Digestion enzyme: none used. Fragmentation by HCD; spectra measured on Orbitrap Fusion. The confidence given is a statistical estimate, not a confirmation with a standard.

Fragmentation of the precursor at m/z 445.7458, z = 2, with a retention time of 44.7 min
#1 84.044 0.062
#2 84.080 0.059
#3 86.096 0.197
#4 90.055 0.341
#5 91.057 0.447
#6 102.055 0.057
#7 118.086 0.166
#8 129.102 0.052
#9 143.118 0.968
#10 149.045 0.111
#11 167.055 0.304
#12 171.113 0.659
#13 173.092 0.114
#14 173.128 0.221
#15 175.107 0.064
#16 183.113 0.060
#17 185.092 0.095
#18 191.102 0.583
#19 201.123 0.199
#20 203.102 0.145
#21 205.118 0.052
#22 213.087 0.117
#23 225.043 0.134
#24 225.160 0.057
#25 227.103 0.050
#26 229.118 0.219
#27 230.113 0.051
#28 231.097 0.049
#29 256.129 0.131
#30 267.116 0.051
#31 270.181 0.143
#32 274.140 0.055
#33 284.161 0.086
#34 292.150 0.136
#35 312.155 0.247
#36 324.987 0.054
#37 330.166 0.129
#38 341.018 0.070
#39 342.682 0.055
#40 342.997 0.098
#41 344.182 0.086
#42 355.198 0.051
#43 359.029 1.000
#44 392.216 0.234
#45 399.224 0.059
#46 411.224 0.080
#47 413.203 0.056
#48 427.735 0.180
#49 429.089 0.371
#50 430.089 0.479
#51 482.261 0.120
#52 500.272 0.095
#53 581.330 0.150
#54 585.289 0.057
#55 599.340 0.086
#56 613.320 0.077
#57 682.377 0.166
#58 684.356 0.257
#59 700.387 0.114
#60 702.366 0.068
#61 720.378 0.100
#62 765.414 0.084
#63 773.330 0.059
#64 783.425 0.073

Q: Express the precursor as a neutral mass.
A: 889.477 Da [(m/z − 1.00728) × 2].

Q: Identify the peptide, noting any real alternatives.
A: AVVETVTTA
Estimated probability: 99%

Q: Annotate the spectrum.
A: 84.044 (imm(E-H2O)) | 90.055 (y1) | 102.055 (imm(E)) | 143.118 (a2) | 171.113 (b2) | 173.092 (y2-H2O) | 191.102 (y2) | 270.181 (b3) | 274.140 (y3-H2O) | 292.150 (y3) | 312.155 (VET-H2O internal) | 330.166 (VET internal) | 399.224 (b4) | 482.261 (b5-H2O) | 500.272 (b5) | 581.330 (b6-H2O) | 599.340 (b6) | 682.377 (b7-H2O) | 700.387 (b7) | 702.366 (y7-H2O) | 720.378 (y7) | 783.425 (b8-H2O)

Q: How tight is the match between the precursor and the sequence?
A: The m/z calculates to 445.7451, so the error is +1.6 ppm.